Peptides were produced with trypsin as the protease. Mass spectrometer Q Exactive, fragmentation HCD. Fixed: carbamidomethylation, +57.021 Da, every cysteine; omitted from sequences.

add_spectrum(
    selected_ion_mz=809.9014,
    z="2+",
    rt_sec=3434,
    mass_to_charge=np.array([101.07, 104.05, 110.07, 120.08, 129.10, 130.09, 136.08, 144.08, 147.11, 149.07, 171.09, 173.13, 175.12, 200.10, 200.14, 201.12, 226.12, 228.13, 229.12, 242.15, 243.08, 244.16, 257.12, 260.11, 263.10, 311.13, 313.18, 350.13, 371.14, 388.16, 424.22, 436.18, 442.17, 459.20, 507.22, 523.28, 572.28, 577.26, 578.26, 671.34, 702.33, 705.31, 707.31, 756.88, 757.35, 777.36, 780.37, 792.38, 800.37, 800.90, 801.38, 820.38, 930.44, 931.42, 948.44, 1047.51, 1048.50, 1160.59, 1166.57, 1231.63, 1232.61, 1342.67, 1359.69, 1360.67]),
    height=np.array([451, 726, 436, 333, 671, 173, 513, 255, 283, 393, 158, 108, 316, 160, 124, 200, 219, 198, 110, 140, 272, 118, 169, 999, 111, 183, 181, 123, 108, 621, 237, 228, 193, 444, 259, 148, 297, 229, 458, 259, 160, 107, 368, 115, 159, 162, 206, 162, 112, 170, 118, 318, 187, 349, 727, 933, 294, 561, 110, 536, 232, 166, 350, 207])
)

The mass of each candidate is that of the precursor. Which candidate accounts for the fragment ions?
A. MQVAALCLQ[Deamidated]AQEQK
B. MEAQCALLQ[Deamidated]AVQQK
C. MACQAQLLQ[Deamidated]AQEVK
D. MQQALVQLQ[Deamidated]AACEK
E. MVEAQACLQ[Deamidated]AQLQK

Candidate D.

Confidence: 99%
Fragment annotation: Q immonium (101.07) | M immonium (104.05) | y1-H2O (129.10) | y1-NH3 (130.09) | y1 (147.11) | internal QA (200.10) | internal VQ-CO (200.14) | internal VQ (228.13) | internal QL (242.15) | b2-NH3 (243.08) | internal QQ (257.12) | b2 (260.11) | internal QAL (313.18) | b3-NH3 (371.14) | b3 (388.16) | y3 (436.18) | b4-NH3 (442.17) | b4 (459.20) | y4 (507.22) | b5 (572.28) | y5 (578.26) | b6 (671.34) | y6 (707.31) | prec-H2O²⁺ (800.90) | prec-NH3²⁺ (801.38) | y7 (820.38) | y8-H2O (930.44) | y8-NH3 (931.42) | y8 (948.44) | y9 (1047.51) | y10 (1160.59) | b11-NH3 (1166.57) | y11 (1231.63) | y12-NH3 (1342.67) | y12 (1359.69)